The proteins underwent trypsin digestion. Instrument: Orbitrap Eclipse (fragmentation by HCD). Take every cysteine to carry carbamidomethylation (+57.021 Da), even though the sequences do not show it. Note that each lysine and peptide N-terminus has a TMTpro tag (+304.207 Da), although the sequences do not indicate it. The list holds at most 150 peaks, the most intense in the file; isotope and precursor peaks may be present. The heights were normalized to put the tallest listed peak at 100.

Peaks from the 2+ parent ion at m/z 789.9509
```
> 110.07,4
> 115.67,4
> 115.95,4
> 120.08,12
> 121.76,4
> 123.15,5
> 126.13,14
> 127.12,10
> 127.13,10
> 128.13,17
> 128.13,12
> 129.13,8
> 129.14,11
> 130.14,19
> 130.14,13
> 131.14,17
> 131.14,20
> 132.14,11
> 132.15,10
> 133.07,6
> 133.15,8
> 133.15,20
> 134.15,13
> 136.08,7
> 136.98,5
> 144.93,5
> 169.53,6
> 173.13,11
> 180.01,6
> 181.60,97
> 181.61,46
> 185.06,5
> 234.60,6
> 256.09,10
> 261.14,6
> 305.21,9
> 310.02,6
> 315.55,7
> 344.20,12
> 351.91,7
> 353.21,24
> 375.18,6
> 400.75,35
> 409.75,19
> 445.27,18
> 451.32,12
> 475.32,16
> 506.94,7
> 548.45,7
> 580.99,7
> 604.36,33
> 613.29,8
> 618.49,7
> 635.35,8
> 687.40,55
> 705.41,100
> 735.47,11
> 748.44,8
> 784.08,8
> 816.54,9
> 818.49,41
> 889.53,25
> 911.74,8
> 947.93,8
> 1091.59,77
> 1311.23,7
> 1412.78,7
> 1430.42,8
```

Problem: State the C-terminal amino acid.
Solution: Residue: alanine (A).

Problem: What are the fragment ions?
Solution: 126.13 reporter ion, 127.12 reporter ion, 127.13 reporter ion, 128.13 reporter ion, 128.13 reporter ion, 129.13 reporter ion, 129.14 reporter ion, 130.14 reporter ion, 130.14 reporter ion, 131.14 reporter ion, 131.14 reporter ion, 132.14 reporter ion, 132.15 reporter ion, 133.15 reporter ion, 133.15 reporter ion, 134.15 reporter ion, 305.21 tag ion, 475.32 b_2, 604.36 b_3, 687.40 b_4-H2O, 705.41 b_4, 818.49 b_5, 889.53 b_6, 1091.59 b_8

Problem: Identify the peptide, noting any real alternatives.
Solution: GLETIASDVVSLA
Confidence in the match: confident